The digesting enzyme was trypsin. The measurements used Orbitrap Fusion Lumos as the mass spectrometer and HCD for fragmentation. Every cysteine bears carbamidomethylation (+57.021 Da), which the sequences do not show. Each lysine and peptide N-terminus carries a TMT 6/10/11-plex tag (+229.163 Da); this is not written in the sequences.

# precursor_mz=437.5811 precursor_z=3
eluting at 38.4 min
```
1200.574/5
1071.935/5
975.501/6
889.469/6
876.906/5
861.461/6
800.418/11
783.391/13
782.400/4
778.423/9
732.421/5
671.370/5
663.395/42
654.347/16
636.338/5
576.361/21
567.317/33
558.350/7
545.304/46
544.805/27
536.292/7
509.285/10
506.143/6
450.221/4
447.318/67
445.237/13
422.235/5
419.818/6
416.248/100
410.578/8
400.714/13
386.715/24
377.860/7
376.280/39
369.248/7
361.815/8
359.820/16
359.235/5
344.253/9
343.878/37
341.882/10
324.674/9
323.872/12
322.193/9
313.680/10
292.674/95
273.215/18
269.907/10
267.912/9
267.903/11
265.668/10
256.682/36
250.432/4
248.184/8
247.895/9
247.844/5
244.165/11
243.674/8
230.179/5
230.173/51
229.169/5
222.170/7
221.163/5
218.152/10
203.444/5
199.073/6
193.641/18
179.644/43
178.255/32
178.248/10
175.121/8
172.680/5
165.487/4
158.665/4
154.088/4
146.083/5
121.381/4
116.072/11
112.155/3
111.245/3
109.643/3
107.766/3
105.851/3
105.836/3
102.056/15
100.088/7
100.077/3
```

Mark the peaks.
102.06 → imm E
193.64 → b1^2
230.17 → tag ion
324.67 → b3^2
376.28 → y1
416.25 → p-CH4SO^3
447.32 → y2
558.35 → y3-H2O
576.36 → y3
663.40 → y4
671.37 → b4-CH4SO
778.42 → y5
800.42 → b5-CH4SO
861.46 → y6-CH4SO

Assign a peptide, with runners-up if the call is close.
RM[+15.9949]DSEAK 99%

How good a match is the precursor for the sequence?
Theory gives m/z 437.5761; the error is then +11.3 ppm.

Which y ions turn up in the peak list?
y1, y2, y3, y4 and y5.